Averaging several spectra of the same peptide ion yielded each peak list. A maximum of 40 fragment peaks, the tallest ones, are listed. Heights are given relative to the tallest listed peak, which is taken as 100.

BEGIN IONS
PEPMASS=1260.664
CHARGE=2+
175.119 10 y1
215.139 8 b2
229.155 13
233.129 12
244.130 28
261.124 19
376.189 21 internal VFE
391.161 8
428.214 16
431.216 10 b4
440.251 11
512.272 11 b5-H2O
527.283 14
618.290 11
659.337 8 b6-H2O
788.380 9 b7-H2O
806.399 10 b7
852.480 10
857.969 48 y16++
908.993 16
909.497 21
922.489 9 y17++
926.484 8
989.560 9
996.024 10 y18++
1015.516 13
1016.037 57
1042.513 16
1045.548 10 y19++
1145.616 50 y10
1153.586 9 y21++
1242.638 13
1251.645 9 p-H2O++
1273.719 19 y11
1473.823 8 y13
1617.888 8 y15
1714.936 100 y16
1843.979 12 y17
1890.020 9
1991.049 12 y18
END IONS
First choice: TITDVFEPGSTVKPMVVMTALQR, probability 90%
Modifications: none; Formula: C111H186N28O34S2; Calculated mass: 2519.3128 Da; Bond coverage: 10 of 22; Protein: Peptidoglycan D,D-transpeptidase FtsI (ftsI, P0AD68); Location: 298-320

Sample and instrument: Sample origin: Escherichia coli. Precursor fragmentation: HCD.